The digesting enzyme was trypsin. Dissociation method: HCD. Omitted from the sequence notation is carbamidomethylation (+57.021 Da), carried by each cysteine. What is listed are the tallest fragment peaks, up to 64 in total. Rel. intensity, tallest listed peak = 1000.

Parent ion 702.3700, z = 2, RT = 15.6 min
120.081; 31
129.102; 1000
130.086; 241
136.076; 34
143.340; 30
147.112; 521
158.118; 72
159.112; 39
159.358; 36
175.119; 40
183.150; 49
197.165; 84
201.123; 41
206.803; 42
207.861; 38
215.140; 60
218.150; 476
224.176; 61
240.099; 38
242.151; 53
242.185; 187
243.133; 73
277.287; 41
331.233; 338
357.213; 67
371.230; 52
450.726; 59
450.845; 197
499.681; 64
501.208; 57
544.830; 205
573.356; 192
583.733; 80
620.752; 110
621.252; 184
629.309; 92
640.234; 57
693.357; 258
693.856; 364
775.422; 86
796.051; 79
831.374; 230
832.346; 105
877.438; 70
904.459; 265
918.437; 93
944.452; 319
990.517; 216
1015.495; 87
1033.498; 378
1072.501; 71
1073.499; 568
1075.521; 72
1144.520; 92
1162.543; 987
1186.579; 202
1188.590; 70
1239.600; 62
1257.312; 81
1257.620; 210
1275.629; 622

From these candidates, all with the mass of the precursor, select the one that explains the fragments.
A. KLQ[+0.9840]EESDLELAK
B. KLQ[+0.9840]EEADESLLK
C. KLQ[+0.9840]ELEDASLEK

A, sequence KLQ[+0.9840]EESDLELAK. A count of matched b and y ions gives 17 for A, 11 for B and 10 for C.

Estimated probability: 99%
Fragment assignments:
- y1-H2O+, 129.10
- y1-NH3+, 130.09
- y1+, 147.11
- y2-NH3+, 201.12
- int(LQ[+0.9840]-CO), 215.14
- y2+, 218.15
- b2-H2O+, 224.18
- b2+, 242.19
- int(LQ[+0.9840]), 243.13
- y3+, 331.23
- b3+, 371.23
- y5+, 573.36
- b5+, 629.31
- p-H2O++, 693.36
- p-NH3++, 693.86
- y7+, 775.42
- b7+, 831.37
- y8+, 904.46
- b8+, 944.45
- y9-H2O+, 1015.50
- y9+, 1033.50
- b9+, 1073.50
- y10-H2O+, 1144.52
- y10+, 1162.54
- b10+, 1186.58
- b11-H2O+, 1239.60
- b11+, 1257.62
- y11+, 1275.63